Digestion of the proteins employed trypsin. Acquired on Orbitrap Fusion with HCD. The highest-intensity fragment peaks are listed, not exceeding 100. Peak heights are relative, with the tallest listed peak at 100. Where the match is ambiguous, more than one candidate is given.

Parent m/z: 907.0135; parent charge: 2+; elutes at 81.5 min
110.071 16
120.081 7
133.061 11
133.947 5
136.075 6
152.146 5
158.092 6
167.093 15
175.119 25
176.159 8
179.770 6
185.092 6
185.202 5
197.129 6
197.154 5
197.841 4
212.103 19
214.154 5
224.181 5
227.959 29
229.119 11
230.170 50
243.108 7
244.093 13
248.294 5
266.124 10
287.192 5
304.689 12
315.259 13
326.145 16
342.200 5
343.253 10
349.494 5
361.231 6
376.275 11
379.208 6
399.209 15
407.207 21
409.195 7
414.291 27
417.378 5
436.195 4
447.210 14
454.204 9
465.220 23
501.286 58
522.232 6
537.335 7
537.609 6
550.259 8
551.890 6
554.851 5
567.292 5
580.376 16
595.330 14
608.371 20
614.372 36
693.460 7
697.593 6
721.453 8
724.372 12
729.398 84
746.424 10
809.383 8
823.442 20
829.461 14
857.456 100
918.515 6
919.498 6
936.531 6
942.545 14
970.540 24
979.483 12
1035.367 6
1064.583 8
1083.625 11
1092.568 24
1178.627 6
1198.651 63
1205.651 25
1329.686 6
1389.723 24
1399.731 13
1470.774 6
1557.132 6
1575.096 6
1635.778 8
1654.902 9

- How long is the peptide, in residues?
  The peptide is 14 residues long.

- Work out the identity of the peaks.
  y1 +R 175.119
y3 +MT 407.207
y4 +D 522.232
y7 +SVT 809.383
y9 +GL 979.483
y10 +L 1092.568
y11 +L 1205.651
y12 +H(+57.02) 1399.731
y13 +A 1470.774
b1 +(+229.16)-I 343.253
b2 +A 414.291
b3 +H(+57.02) 608.371
b4 +L 721.453
y1-NH3 158.092
b8-H2O 2+ 537.335
a1 315.259
a3 580.376
a4 693.460
internal AH(+57.02)L 379.208
H immonium 110.071
whole tag 230.170

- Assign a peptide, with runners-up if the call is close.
  (+229.16)-IAH(+57.02)LLGLSVTDMTR
Reliability: probable, 90%

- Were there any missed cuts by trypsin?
  The peptide contains none.

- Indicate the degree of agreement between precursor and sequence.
  The m/z calculates to 907.0138, so the error is -0.3 ppm.

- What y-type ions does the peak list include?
  y1, y3, y4, y7, y9, y10, y11, y12 and y13.